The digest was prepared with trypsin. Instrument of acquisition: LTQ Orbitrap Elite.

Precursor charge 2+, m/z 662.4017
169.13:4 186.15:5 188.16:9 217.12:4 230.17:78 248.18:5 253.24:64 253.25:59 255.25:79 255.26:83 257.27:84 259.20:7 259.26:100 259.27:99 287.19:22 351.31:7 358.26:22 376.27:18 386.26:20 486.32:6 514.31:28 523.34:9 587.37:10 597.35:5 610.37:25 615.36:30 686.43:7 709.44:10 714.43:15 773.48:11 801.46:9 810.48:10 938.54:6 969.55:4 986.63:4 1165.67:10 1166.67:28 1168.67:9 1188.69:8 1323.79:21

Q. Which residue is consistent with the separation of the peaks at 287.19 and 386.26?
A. A gap of 99.07 fits valine (V), residue mass 99.07.

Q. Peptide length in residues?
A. A total of 8 residues.

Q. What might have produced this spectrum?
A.
1. (+229.16)-GVQTVSFK(+229.16) (99%)

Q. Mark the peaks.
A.
230.17,cleaved tag
259.20,a1
287.19,b1
358.26,a2
376.27,y1
386.26,b2
486.32,a3
514.31,b3
523.34,y2
587.37,a4
597.35,b4-H2O
610.37,y3
615.36,b4
686.43,a5
709.44,y4
714.43,b5
801.46,b6
810.48,y5
938.54,y6
1323.79,parent

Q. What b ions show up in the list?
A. b1, b2, b3, b4, b5 and b6.

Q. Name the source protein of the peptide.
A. NADPH:adrenodoxin oxidoreductase, mitochondrial (MGAL_10B001750, A0A8B6HJZ0), residues 436 to 443; it is shared, with other genes numbering 1.